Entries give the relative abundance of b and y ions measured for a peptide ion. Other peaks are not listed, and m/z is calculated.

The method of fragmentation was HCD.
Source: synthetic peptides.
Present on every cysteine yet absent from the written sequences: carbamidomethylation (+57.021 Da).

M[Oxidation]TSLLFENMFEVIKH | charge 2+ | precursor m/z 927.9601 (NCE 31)
[249.090]=100 <b2>
[1293.630]=72 <y10>
[156.077]=59 <y1>
[1406.714]=37 <y11>
[1146.561]=35 <y9>
[449.206]=30 <b4>
[284.172]=27 <y2>
[397.256]=24 <y3>
[1017.519]=22 <y8>
[336.122]=22 <b3>
[496.324]=13 <y4>
[562.291]=13 <b5>
[772.435]=13 <y6>
[625.367]=9 <y5>
[1606.830]=9 <y13>
[903.476]=9 <y7>
[1519.798]=8 <y12>
[803.919]=6 <y13²⁺>
[647.318]=4 <y10²⁺>
[1083.485]=4 <b9>
[703.860]=4 <y11²⁺>

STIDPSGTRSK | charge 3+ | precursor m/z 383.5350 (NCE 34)
[635.347]=100 <y6>
[366.704]=94 <y7²⁺>
[732.400]=66 <y7>
[548.315]=52 <y5>
[147.113]=21 <y1>
[189.087]=19 <b2>
[847.427]=13 <y8>
[424.217]=10 <y8²⁺>
[491.294]=6 <y4>
[318.177]=5 <y6²⁺>

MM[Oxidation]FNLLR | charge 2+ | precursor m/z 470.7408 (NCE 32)
[662.398]=100 <y5>
[515.330]=24 <y4>
[809.434]=16 <y6>
[279.083]=15 <b2>
[175.119]=15 <y1>
[401.287]=8 <y3>
[288.203]=8 <y2>
[405.221]=4 <y6²⁺>
[426.152]=1 <b3>
[540.195]=1 <b4>
[653.279]=1 <b5>

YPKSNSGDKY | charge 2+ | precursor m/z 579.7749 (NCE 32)
[498.243]=100 <y9²⁺>
[770.332]=38 <y7>
[898.427]=34 <y8>
[849.374]=32 <b8>
[995.479]=22 <y9>
[489.238]=21 <b9²⁺>
[449.717]=20 <y8²⁺>
[310.176]=14 <y2>
[261.123]=11 <b2>
[182.081]=9 <y1>
[683.299]=7 <y6>
[977.469]=6 <b9>
[389.218]=6 <b3>
[734.347]=5 <b7>
[569.257]=4 <y5>
[677.325]=4 <b6>
[476.250]=3 <b4>
[425.203]=3 <y3>
[482.225]=2 <y4>

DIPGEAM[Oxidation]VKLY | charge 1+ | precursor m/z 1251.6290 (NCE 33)
[1023.518]=100 <y9>
[423.260]=83 <y3>
[730.308]=39 <b7>
[1070.555]=38 <b10>
[583.272]=33 <b6>
[829.376]=28 <b8>
[522.329]=23 <y4>
[669.364]=21 <y5>
[740.401]=14 <y6>
[512.235]=13 <b5>
[383.193]=12 <b4>
[295.165]=11 <y2>
[229.118]=9 <b2>
[957.471]=9 <b9>

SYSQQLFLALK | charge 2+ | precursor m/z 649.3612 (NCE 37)
[251.103]=100 <b2>
[331.234]=85 <y3>
[591.386]=79 <y5>
[147.113]=72 <y1>
[444.318]=72 <y4>
[260.197]=61 <y2>
[704.471]=57 <y6>
[1047.620]=44 <y9>
[832.529]=40 <y7>
[338.135]=17 <b3>
[960.588]=10 <y8>
[594.252]=3 <b5>
[707.336]=2 <b6>
[466.193]=2 <b4>

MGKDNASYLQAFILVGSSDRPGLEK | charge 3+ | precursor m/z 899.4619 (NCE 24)
[1045.527]=100 <y10>
[1040.557]=76 <y19²⁺>
[1190.611]=72 <y22²⁺>
[1144.596]=47 <y11>
[1133.097]=39 <y21²⁺>
[1257.680]=35 <y12>
[720.353]=29 <b13²⁺>
[699.415]=29 <y6>
[663.811]=28 <b12²⁺>
[997.041]=28 <y18²⁺>
[776.895]=26 <b14²⁺>
[617.271]=26 <b6>
[147.113]=25 <y1>
[590.277]=21 <b11²⁺>
[988.506]=20 <y9>
[546.234]=20 <b5>
[1275.636]=20 <b24²⁺>
[432.191]=18 <b4>
[1076.076]=18 <y20²⁺>
[1439.699]=17 <b13>
[543.314]=16 <y5>
[317.164]=15 <b3>
[629.344]=15 <y12²⁺>
[901.474]=15 <y8>
[572.801]=15 <y11²⁺>

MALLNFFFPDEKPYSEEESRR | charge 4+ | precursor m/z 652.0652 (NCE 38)
[811.376]=100 <y13²⁺>
[203.085]=59 <b2>
[705.336]=55 <y11²⁺>
[576.768]=43 <y9²⁺>
[884.910]=35 <y14²⁺>
[316.169]=32 <b3>
[175.119]=24 <y1>
[541.253]=23 <y13³⁺>
[640.815]=21 <y10²⁺>
[958.445]=21 <y15²⁺>
[762.850]=17 <y12²⁺>
[1152.528]=9 <y9>
[1031.979]=7 <y16²⁺>
[590.276]=7 <y14³⁺>
[1089.000]=6 <y17²⁺>
[547.295]=4 <y4>
[528.241]=4 <y8²⁺>
[676.337]=4 <y5>
[690.364]=2 <b6>
[338.672]=2 <y5²⁺>
[892.412]=2 <y7>
[543.296]=2 <b5>
[331.220]=2 <y2>
[429.253]=2 <b4>
[446.710]=1 <y7²⁺>
[209.630]=1 <y3²⁺>

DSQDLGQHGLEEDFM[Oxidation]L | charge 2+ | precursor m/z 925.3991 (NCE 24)
[279.137]=100 <y2>
[859.852]=45 <b15²⁺>
[712.800]=42 <b13²⁺>
[1571.661]=35 <b14>
[786.334]=32 <b14²⁺>
[1424.592]=29 <b13>
[426.206]=28 <y3>
[446.152]=26 <b4>
[1180.523]=25 <b11>
[1309.566]=24 <b12>
[1051.480]=21 <b10>
[1291.562]=20 <y11>
[541.233]=13 <y4>
[559.236]=13 <b5>
[881.375]=8 <b8>
[331.125]=7 <b3>
[799.318]=6 <y6>
[670.275]=6 <y5>
[1519.673]=5 <y13>
[1404.646]=5 <y12>
[938.396]=4 <b9>
[1106.482]=4 <y9>
[824.370]=4 <y14²⁺>
[590.765]=4 <b11²⁺>
[655.286]=3 <b12²⁺>
[203.066]=3 <b2>
[616.257]=3 <b6>
[744.316]=3 <b7>
[969.423]=2 <y8>
[1234.541]=1 <y10>
[646.285]=1 <y11²⁺>
[702.827]=1 <y12²⁺>
[1718.696]=1 <b15>
[867.886]=1 <y15²⁺>
[912.402]=1 <y7>
[132.102]=1 <y1>

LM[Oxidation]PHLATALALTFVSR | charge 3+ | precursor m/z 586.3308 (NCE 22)
[609.336]=100 <y5>
[518.286]=80 <b10²⁺>
[508.288]=57 <y4>
[722.420]=51 <y6>
[1035.566]=43 <b10>
[482.768]=40 <b9²⁺>
[793.457]=37 <y7>
[625.352]=26 <b12²⁺>
[574.828]=26 <b11²⁺>
[851.444]=24 <b8>
[361.219]=24 <y3>
[426.226]=20 <b8²⁺>
[964.528]=19 <b9>
[361.713]=17 <y6²⁺>
[575.335]=14 <y11²⁺>
[262.151]=11 <y2>
[748.933]=11 <y14²⁺>
[305.171]=11 <y5²⁺>
[261.127]=7 <b2>
[906.541]=7 <y8>
[1148.650]=5 <b11>
[397.232]=4 <y7²⁺>
[453.774]=4 <y8²⁺>
[390.707]=3 <b7²⁺>
[175.119]=3 <y1>
[780.407]=3 <b7>

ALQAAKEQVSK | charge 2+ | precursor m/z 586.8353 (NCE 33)
[860.484]=100 <y8>
[234.145]=62 <y2>
[789.446]=60 <y7>
[494.775]=51 <y9²⁺>
[313.187]=50 <b3>
[185.128]=42 <b2>
[551.317]=35 <y10²⁺>
[718.409]=34 <y6>
[590.314]=34 <y5>
[988.542]=32 <y9>
[147.113]=24 <y1>
[384.224]=22 <b4>
[461.272]=19 <y4>
[840.457]=17 <b8>
[333.213]=11 <y3>
[430.745]=11 <y8²⁺>
[455.261]=11 <b5>
[712.399]=9 <b7>
[939.526]=9 <b9>
[395.227]=3 <y7²⁺>
[1026.558]=3 <b10>
[359.708]=3 <y6²⁺>
[420.732]=2 <b8²⁺>
[583.356]=2 <b6>
[513.783]=1 <b10²⁺>

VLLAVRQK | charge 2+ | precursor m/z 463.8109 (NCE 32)
[714.462]=100 <y6>
[601.378]=61 <y5>
[213.160]=48 <b2>
[357.735]=30 <y6²⁺>
[414.277]=21 <y7²⁺>
[530.341]=20 <y4>
[147.113]=14 <y1>
[827.546]=12 <y7>
[431.272]=7 <y3>
[326.244]=6 <b3>
[301.193]=4 <y5²⁺>
[397.281]=2 <b4>
[652.450]=1 <b6>
[275.171]=1 <y2>
[265.674]=1 <y4²⁺>
[780.509]=1 <b7>

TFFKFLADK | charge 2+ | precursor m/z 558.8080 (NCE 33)
[868.493]=100 <y7>
[593.329]=61 <y5>
[721.424]=53 <y6>
[249.123]=52 <b2>
[147.113]=26 <y1>
[333.177]=25 <y3>
[262.140]=24 <y2>
[446.261]=23 <y4>
[434.750]=23 <y7²⁺>
[508.284]=23 <y8²⁺>
[671.355]=9 <b5>
[1015.561]=6 <y8>
[784.439]=6 <b6>
[396.192]=6 <b3>
[361.216]=4 <y6²⁺>
[970.503]=3 <b8>
[855.476]=3 <b7>
[524.287]=3 <b4>
[428.242]=2 <b7²⁺>

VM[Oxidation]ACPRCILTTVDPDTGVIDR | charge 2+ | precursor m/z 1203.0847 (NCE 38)
[872.447]=100 <y8>
[660.367]=63 <y6>
[175.119]=31 <y1>
[1288.638]=4 <y12>
[964.499]=4 <y17²⁺>
[1533.722]=4 <b13>
[1401.722]=4 <y13>
[559.320]=3 <y5>
[987.474]=2 <y9>
[1674.837]=2 <y15>
[1086.543]=2 <y10>
[247.111]=2 <b2>
[290.146]=2 <y2>
[403.230]=2 <y3>